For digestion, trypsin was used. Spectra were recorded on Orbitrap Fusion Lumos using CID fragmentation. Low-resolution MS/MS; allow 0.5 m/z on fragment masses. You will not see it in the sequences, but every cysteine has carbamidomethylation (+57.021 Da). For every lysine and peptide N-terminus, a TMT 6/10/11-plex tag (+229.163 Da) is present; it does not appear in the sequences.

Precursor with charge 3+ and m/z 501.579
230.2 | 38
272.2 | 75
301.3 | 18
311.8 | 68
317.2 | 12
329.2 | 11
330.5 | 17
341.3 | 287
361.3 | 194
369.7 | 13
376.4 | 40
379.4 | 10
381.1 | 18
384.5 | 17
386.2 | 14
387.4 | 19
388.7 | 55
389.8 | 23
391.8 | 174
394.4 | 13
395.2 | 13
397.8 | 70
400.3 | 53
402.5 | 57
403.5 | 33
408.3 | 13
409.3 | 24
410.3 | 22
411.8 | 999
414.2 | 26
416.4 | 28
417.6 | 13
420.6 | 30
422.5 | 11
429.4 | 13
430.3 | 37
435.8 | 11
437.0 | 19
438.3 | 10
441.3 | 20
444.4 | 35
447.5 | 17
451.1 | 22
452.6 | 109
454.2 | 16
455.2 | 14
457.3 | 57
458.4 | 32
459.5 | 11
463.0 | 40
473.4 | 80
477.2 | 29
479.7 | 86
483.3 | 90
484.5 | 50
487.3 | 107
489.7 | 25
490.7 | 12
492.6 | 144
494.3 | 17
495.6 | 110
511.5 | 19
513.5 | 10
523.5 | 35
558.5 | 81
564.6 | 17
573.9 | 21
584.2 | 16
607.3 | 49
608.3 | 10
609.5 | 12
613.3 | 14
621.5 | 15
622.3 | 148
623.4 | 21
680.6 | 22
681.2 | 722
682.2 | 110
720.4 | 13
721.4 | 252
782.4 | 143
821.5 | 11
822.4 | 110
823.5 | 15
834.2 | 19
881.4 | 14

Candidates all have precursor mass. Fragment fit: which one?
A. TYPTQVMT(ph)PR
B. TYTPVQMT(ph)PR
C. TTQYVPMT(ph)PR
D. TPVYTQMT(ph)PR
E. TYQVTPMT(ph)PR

Selected: E, TYQVTPMT(ph)PR. Tally of matched b and y ions: 3 for A, 4 for B, 5 for C, 2 for D and 12 for E.

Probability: 0.98
Marked peaks: 272.2: y2; 341.3: y5++; 361.3: b4++; 391.8: y6++; 411.8: b5++; 495.6: precursor-H2O+++; 622.3: b3; 623.4: b3 iso1; 681.2: y5; 682.2: y5 iso1; 721.4: b4; 782.4: y6; 822.4: b5; 823.5: b5 iso1